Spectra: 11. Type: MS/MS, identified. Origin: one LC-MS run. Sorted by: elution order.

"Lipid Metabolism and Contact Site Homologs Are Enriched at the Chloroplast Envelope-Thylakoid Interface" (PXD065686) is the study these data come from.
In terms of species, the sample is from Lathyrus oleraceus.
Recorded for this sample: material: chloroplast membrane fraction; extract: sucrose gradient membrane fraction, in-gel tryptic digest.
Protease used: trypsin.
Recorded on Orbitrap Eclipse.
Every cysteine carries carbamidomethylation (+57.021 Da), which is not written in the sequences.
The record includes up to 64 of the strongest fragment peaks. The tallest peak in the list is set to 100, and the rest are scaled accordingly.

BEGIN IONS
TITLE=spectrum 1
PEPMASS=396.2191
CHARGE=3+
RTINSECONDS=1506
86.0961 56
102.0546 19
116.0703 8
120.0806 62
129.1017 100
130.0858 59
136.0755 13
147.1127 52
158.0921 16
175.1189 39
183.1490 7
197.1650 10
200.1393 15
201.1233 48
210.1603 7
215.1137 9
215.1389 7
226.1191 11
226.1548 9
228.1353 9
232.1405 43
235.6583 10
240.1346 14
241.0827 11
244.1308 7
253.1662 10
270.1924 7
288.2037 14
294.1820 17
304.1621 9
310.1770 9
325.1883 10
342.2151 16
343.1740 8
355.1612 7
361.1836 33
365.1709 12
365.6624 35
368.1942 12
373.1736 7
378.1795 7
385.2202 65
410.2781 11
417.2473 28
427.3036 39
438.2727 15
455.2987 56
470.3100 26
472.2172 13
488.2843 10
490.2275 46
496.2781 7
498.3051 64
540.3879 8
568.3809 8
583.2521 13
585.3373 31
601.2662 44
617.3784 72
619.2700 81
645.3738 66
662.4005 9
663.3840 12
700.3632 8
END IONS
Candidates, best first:
* KVNILEEEGR (very strong)
Mods: none | Formula: C50H87N15O18 | Precursor error: +0.1 ppm | Intensity explained: 36% | Bonds covered: 7 of 9 | From protein: Zinc protease PQQL-like (KIW84_070554, A0A9D4VG01) | Protein's organism: Pisum sativum | Observed mass: 1185.635 Da
Explained peaks:
ion	m/z
y1	175.1189
y2	232.1405
y3	361.1836
y4	490.2275
y5	619.2700
b3	342.2151
b4	455.2987
b5	568.3809
y1-NH3	158.0921
y2-NH3	215.1137
y3-H2O	343.1740
y4-H2O	472.2172
y5-H2O	601.2662
b2-H2O	210.1603
b3-NH3	325.1883
b4-NH3	438.2727
a4	427.3036
a5	540.3879
L/I immonium	86.0961
E immonium	102.0546

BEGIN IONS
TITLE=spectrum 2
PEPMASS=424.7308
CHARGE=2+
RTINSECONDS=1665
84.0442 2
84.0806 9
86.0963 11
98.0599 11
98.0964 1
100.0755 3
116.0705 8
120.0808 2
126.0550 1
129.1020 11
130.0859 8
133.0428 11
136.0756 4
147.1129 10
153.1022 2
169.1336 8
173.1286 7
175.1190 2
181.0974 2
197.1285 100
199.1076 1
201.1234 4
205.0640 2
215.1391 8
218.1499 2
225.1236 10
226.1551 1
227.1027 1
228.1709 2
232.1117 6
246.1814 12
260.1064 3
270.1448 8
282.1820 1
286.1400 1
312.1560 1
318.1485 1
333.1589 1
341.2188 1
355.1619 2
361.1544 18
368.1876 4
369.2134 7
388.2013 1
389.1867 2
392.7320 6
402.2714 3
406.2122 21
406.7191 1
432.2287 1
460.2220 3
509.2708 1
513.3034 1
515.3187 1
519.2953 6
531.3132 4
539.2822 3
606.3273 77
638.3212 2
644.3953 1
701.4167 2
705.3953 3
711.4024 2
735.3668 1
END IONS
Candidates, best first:
* M(+15.99)GLEGVVK (strong)
Mods: oxidation on M1 | Formula: C36H65N9O12S | Precursor error: -0.3 ppm | Intensity explained: 19% | Bonds covered: 6 of 7 | From protein: Chromo domain-containing protein (KIW84_074082, A0A9D4ZWE5) | Protein's organism: Pisum sativum | Observed mass: 847.447 Da
Explained peaks:
ion	m/z
y1	147.1129
y2	246.1814
y4	402.2714
y5	531.3132
y6	644.3953
y7	701.4167
b2	205.0640
b3	318.1485
y1-H2O	129.1020
y1-NH3	130.0859
y2-H2O	228.1709
y5-H2O	513.3034
b6-CH4SO	539.2822
precursor-CH4SO 2+	392.7320
E-H2O immonium	84.0442
K-NH3 immonium	84.0806
L/I immonium	86.0963

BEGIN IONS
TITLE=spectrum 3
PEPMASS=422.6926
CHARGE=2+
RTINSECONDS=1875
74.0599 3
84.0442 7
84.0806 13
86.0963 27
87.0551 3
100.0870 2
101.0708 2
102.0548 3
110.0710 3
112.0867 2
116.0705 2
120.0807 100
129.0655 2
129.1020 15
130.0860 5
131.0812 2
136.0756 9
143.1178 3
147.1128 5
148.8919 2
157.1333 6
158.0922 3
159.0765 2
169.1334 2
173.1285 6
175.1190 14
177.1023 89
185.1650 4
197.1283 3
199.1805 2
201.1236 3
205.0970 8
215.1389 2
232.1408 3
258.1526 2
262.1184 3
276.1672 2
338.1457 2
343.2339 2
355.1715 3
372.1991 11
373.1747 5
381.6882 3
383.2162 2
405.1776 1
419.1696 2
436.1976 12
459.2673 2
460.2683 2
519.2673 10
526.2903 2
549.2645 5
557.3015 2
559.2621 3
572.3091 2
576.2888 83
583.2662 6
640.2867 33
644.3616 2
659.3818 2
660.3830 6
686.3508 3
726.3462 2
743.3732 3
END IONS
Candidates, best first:
* GFGFNM(+15.99)R (very strong)
Mods: oxidation on M6 | Formula: C37H53N11O10S | Precursor error: +1.1 ppm | Intensity explained: 67% | Bonds covered: 4 of 6 | From protein: Uncharacterized protein (KIW84_010786, A0A9D4YN09) | Protein's organism: Pisum sativum | Observed mass: 843.371 Da
Explained peaks:
ion	m/z
y1	175.1190
y3	436.1976
y4	583.2662
y5	640.2867
b2	205.0970
b3	262.1184
y1-NH3	158.0922
y3-CH4SO	372.1991
y3-NH3	419.1696
y4-CH4SO	519.2673
y5-CH4SO	576.2888
a2	177.1023
N immonium	87.0551
R-NH3 immonium	112.0867
F immonium	120.0807

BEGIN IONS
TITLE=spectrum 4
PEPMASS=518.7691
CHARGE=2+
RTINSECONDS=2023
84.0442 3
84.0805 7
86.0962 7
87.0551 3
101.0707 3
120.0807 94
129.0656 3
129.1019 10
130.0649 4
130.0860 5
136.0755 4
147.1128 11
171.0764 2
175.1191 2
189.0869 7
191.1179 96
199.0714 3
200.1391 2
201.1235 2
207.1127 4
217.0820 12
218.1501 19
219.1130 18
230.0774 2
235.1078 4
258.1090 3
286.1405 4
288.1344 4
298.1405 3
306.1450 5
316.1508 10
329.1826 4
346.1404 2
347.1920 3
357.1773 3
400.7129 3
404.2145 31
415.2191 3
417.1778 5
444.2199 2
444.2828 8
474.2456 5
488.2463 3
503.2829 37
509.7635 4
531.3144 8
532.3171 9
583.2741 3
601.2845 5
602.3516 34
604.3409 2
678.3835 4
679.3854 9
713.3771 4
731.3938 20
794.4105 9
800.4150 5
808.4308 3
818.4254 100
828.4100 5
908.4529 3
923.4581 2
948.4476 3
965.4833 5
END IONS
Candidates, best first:
* AFSEVVGEAK (very strong)
Mods: none | Formula: C46H73N11O16 | Precursor error: -0.0 ppm | Intensity explained: 83% | Bonds covered: 8 of 9 | From protein: Bifunctional aspartokinase/homoserine dehydrogenase 1 (KIW84_071920, A0A9D4ZWH6) | Protein's organism: Pisum sativum | Observed mass: 1035.524 Da
Explained peaks:
ion	m/z
y1	147.1128
y2	218.1501
y3	347.1920
y4	404.2145
y5	503.2829
y6	602.3516
y7	731.3938
y8	818.4254
b2	219.1130
b3	306.1450
y1-H2O	129.1019
y1-NH3	130.0860
y2-H2O	200.1391
y2-NH3	201.1235
y3-H2O	329.1826
y7-H2O	713.3771
y8-H2O	800.4150
y8-H2O 2+	400.7129
y9-H2O 2+	474.2456
b3-H2O	288.1344
b4-H2O	417.1778
a2	191.1179
precursor-H2O 2+	509.7635
SE-CO internal	189.0869
SE-H2O internal	199.0714
FS-CO internal	207.1127
SE internal	217.0820
FS internal	235.1078
GEA internal	258.1090
VGE internal	286.1405
SEV-H2O internal	298.1405
SEV internal	316.1508
VGEA internal	357.1773
SEVV internal	415.2191
E-H2O immonium	84.0442
K-NH3 immonium	84.0805
F immonium	120.0807

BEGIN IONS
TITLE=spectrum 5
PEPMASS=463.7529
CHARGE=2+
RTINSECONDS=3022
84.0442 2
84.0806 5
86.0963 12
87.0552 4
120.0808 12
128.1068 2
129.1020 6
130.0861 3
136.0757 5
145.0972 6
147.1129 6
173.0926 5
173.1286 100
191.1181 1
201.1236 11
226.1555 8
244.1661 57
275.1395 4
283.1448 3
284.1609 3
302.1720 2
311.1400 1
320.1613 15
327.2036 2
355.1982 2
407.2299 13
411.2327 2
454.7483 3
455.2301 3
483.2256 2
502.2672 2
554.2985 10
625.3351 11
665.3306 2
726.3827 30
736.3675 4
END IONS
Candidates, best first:
* SLTAFYPK (very strong)
Mods: none | Formula: C45H67N9O12 | Precursor error: +0.4 ppm | Intensity explained: 94% | Bonds covered: 6 of 7 | From protein: PsbP domain-containing protein 3 (KIW84_050260, A0A9D4WJ57) | Protein's organism: Pisum sativum | Observed mass: 925.491 Da
Explained peaks:
ion	m/z
y1	147.1129
y2	244.1661
y3	407.2299
y4	554.2985
y5	625.3351
y6	726.3827
b2	201.1236
b3	302.1720
y1-H2O	129.1020
y1-NH3	130.0861
y2-H2O	226.1555
y7-H2O 2+	411.2327
b3-H2O	284.1609
b4-H2O	355.1982
b5-H2O	502.2672
b6-H2O	665.3306
a2	173.1286
precursor-H2O 2+	454.7483
TA-CO internal	145.0972
TA internal	173.0926
FY-CO internal	283.1448
FY internal	311.1400
TAF internal	320.1613
TAFY internal	483.2256
K-NH3 immonium	84.0806
L/I immonium	86.0963
F immonium	120.0808
Y immonium	136.0757

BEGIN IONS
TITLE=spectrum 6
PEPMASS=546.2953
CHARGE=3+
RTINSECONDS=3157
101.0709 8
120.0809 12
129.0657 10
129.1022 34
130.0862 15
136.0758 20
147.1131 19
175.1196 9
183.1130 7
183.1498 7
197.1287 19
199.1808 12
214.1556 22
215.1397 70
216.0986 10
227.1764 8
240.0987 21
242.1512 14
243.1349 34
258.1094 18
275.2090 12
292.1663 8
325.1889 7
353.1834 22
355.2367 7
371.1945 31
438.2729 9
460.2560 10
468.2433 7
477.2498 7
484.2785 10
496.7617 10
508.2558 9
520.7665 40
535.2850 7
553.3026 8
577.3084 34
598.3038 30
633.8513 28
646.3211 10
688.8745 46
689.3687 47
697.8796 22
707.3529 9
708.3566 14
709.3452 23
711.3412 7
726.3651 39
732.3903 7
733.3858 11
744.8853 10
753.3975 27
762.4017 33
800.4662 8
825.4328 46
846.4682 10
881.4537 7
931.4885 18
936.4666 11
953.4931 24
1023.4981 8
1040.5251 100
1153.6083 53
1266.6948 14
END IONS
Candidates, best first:
* IEQLLSQVQCYKK (very strong)
Mods: only the fixed ones | Formula: C72H121N19O22S | Precursor error: -0.8 ppm | Intensity explained: 80% | Bonds covered: 12 of 12 | From protein: Uncharacterized protein (KIW84_064008, A0A9D4WBJ9) | Protein's organism: Pisum sativum | Observed mass: 1635.864 Da
Explained peaks:
ion	m/z
y1	147.1131
y2	275.2090
y3	438.2729
y4	598.3038
y5	726.3651
y6	825.4328
y7	953.4931
y7 2+	477.2498
y8	1040.5251
y8 2+	520.7665
y9	1153.6083
y9 2+	577.3084
y10	1266.6948
y10 2+	633.8513
y11 2+	697.8796
y12 2+	762.4017
b2	243.1349
b3	371.1945
b4	484.2785
y1-H2O	129.1022
y1-NH3	130.0862
y7-NH3	936.4666
y8-NH3	1023.4981
y11-H2O 2+	688.8745
y11-NH3 2+	689.3687
y12-H2O 2+	753.3975
b3-H2O	353.1834
a2	215.1397
LL-CO internal	199.1808
QL-CO internal	214.1556
SQ internal	216.0986
LL internal	227.1764
EQ-H2O internal	240.0987
QL internal	242.1512
EQ internal	258.1094
YK internal	292.1663
QLL internal	355.2367
Q immonium	101.0709
Y immonium	136.0758

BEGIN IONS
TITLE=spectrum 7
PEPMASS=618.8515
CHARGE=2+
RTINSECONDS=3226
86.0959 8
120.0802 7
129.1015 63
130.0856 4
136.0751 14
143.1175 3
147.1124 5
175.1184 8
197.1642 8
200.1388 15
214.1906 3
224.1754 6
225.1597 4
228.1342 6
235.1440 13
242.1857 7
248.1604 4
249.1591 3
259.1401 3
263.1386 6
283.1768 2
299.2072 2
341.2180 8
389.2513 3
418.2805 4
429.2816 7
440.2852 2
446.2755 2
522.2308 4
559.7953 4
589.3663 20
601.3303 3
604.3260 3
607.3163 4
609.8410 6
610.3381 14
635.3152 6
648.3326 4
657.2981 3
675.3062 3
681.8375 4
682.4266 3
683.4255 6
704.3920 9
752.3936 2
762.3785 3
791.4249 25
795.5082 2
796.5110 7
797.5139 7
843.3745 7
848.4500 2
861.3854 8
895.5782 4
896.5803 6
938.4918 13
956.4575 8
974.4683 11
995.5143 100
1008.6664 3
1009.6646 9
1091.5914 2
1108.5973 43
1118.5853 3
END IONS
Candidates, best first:
* KLGFSDSIITR (very strong)
Mods: none | Formula: C55H93N15O17 | Precursor error: +0.9 ppm | Intensity explained: 50% | Bonds covered: 8 of 10 | From protein: Amine oxidase domain-containing protein (KIW84_015059, A0A9D5BPR0) | Protein's organism: Pisum sativum | Observed mass: 1235.688 Da
Explained peaks:
ion	m/z
y1	175.1184
y3	389.2513
y5	589.3663
y6	704.3920
y7	791.4249
y8	938.4918
y9	995.5143
y10	1108.5973
b2	242.1857
b3	299.2072
b4	446.2755
b6	648.3326
b8	848.4500
y2-NH3	259.1401
b2-H2O	224.1754
b2-NH3	225.1597
a2	214.1906
a4	418.2805
precursor-H2O 2+	609.8410
precursor-NH3 2+	610.3381
L/I immonium	86.0959
F immonium	120.0802
Apparently also in the isolation window: NILVIGPVPGKK/2 at m/z 617.90, with y1 147.1124, b2 228.1342, b3 341.2180, y4 429.2816, b4 440.2852, y7 682.4266, y8 795.5082

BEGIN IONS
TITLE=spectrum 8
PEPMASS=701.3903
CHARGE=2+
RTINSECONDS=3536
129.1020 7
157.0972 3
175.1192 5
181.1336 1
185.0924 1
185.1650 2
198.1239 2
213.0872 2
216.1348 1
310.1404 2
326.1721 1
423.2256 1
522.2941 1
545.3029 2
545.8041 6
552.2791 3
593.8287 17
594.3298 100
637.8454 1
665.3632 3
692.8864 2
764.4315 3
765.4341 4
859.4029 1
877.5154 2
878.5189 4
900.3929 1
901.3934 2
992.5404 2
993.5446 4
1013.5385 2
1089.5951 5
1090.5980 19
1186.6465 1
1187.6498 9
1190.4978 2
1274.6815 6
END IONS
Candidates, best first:
* KSPPDIVLYVDR (very strong)
Mods: none | Formula: C64H104N16O19 | Precursor error: -0.2 ppm | Intensity explained: 23% | Bonds covered: 8 of 11 | Observed mass: 1400.766 Da
Explained peaks:
ion	m/z
y1	175.1192
y4	552.2791
y5	665.3632
y6	764.4315
y7	877.5154
y8	992.5404
y9	1089.5951
y9 2+	545.3029
y10	1186.6465
y10 2+	593.8287
b2	216.1348
b2-H2O	198.1239
PPD internal	310.1404
PDI internal	326.1721
PPDI internal	423.2256
PPDIV internal	522.2941

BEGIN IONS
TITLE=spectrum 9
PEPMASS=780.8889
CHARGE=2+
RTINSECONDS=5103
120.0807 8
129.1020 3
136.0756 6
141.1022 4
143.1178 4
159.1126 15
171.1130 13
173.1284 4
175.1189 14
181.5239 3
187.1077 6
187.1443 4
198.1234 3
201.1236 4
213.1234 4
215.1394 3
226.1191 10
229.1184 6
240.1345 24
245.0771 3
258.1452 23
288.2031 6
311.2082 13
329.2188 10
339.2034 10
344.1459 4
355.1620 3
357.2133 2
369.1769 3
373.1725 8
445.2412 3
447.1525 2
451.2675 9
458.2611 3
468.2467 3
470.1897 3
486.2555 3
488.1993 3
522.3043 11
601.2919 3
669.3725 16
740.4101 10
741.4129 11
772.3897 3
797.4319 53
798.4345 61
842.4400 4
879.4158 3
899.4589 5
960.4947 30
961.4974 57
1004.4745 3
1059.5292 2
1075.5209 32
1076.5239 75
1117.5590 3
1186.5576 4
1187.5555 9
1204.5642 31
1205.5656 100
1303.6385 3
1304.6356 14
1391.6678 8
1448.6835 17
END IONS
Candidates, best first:
* IGSVEDYGAFAYLR (very strong)
Mods: none | Formula: C72H105N17O22 | Precursor error: +0.8 ppm | Intensity explained: 46% | Bonds covered: 12 of 13 | From protein: S1 motif domain-containing protein (KIW84_052914, A0A9D4WRB1) | Protein's organism: Pisum sativum | Observed mass: 1559.763 Da
Explained peaks:
ion	m/z
y1	175.1189
y2	288.2031
y3	451.2675
y4	522.3043
y5	669.3725
y6	740.4101
y7	797.4319
y8	960.4947
y9	1075.5209
y10	1204.5642
y11	1303.6385
b2	171.1130
b3	258.1452
b4	357.2133
b5	486.2555
y10-H2O	1186.5576
b3-H2O	240.1345
b4-H2O	339.2034
b5-H2O	468.2467
a2	143.1178
a4	329.2188
a5	458.2611
SV-CO internal	159.1126
SV internal	187.1077
VE-CO internal	201.1236
VE internal	229.1184
ED internal	245.0771
VED internal	344.1459
GSVE internal	373.1725
F immonium	120.0807
Y immonium	136.0756

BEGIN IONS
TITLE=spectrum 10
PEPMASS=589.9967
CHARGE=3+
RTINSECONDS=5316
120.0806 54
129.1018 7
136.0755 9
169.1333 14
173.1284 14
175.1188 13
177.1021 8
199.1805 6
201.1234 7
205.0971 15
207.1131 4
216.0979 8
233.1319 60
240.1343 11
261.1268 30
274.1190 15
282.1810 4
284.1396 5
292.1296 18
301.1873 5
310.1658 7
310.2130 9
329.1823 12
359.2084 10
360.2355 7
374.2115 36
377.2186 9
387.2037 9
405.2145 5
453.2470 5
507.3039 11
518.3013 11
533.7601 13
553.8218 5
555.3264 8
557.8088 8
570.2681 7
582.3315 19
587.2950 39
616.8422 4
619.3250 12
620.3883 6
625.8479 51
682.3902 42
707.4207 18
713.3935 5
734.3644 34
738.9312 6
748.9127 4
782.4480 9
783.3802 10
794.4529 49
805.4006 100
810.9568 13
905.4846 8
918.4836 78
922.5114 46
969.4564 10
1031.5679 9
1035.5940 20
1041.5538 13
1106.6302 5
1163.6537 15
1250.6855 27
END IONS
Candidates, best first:
* FGSIISGALQSSLFGKR (very strong)
Mods: none | Formula: C80H130N22O23 | Precursor error: +0.2 ppm | Intensity explained: 50% | Bonds covered: 15 of 16 | From protein: Protoporphyrinogen oxidase (KIW84_035326, A0A9D4Y5T2) | Protein's organism: Pisum sativum | Observed mass: 1766.968 Da
Explained peaks:
ion	m/z
y1	175.1188
y3	360.2355
y4	507.3039
y5	620.3883
y6	707.4207
y7	794.4529
y8	922.5114
y9	1035.5940
y10	1106.6302
y10 2+	553.8218
y11	1163.6537
y11 2+	582.3315
y12	1250.6855
y12 2+	625.8479
y13 2+	682.3902
y14 2+	738.9312
y15 2+	782.4480
y16 2+	810.9568
b2	205.0971
b3	292.1296
b4	405.2145
b5	518.3013
y8-NH3	905.4846
y8-NH3 2+	453.2470
y12-H2O 2+	616.8422
b3-H2O	274.1190
b4-H2O	387.2037
a2	177.1021
a4	377.2186
SI-CO internal	173.1284
SI internal	201.1234
QS internal	216.0979
LQS internal	329.1823
F immonium	120.0806
Apparently also in the isolation window: M(+15.99)LIAFPWER/2 at m/z 589.81, with b2 261.1268, b3 374.2115, y4 587.2950, y5 734.3644, y6 805.4006, y7 918.4836, y8 1031.5679

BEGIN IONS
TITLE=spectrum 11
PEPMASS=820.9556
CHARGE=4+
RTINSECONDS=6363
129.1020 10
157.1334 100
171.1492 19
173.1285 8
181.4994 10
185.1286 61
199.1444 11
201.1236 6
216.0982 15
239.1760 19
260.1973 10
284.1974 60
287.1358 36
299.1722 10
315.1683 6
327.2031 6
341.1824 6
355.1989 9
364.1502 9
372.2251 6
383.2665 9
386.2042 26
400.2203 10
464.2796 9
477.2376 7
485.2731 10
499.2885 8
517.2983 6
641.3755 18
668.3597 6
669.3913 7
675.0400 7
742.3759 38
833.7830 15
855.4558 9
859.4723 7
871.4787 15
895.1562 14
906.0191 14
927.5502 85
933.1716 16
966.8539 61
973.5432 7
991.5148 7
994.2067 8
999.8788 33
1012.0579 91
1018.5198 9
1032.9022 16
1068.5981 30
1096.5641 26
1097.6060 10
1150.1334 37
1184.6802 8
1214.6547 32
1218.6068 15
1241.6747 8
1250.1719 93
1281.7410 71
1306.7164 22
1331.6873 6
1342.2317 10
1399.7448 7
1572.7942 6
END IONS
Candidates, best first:
* ALVVTNAIAEYLPDKESGKPSGIPSLLQELK (very strong)
Mods: none | Formula: C148H246N36O47 | Precursor error: -1.0 ppm | Intensity explained: 85% | Bonds covered: 17 of 30 | Observed mass: 3279.793 Da
Explained peaks:
ion	m/z
y2	260.1973
y4	517.2983
y8	927.5502
y8 2+	464.2796
y11	1184.6802
y12	1281.7410
y12 2+	641.3755
y17 2+	906.0191
y19 2+	1012.0579
y19 3+	675.0400
y20 2+	1068.5981
y21 2+	1150.1334
y22 2+	1214.6547
y23 2+	1250.1719
y23 3+	833.7830
y24 2+	1306.7164
y24 3+	871.4787
y25 2+	1342.2317
y25 3+	895.1562
y26 3+	933.1716
y27 3+	966.8539
y28 3+	999.8788
y29 3+	1032.9022
b2	185.1286
b3	284.1974
b4	383.2665
b7	669.3913
y1-H2O	129.1020
y4-H2O	499.2885
b12-NH3	1241.6747
b16-H2O 2+	855.4558
a2	157.1334
VV-CO internal	171.1492
VT-CO internal	173.1285
VV internal	199.1444
VT internal	201.1236
TN internal	216.0982
TNA internal	287.1358
NAI internal	299.1722
VTN internal	315.1683
PDK internal	341.1824
PSGI internal	355.1989
AEY internal	364.1502
VTNA internal	386.2042
TNAI internal	400.2203
IAEY internal	477.2376
PSLLQE internal	668.3597